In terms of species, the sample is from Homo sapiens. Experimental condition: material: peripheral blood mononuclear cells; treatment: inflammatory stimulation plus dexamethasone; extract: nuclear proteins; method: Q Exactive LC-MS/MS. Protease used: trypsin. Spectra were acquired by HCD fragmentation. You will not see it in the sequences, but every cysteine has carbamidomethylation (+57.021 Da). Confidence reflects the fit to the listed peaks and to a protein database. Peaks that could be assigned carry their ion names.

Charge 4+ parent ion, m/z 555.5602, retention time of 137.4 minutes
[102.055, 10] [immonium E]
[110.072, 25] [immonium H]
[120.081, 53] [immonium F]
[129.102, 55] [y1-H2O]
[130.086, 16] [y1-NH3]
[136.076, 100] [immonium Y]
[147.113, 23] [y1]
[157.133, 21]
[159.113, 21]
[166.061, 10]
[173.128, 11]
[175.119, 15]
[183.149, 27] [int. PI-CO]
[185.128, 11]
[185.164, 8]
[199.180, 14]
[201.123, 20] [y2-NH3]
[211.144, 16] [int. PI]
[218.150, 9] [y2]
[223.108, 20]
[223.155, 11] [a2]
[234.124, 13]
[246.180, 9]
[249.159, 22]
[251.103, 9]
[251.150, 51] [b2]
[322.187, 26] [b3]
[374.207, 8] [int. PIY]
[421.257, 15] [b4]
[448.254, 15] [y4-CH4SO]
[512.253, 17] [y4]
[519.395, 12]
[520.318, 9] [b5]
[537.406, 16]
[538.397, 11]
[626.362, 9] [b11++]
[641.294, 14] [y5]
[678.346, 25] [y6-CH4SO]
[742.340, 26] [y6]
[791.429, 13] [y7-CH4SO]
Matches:
1. LHAVVTKEPIYIITEFM[+15.9949]AK (99%)
Precursor error: +2.0 ppm
Share of listed intensity explained: 73%
Cleavages seen: 10 of 18
Source protein: Tyrosine-protein kinase HCK (HCK, P08631)
Location: 320-338
Taxon: Homo sapiens
Order not fixed by the main ion series: L1-H2, T6-Y11, F16-M17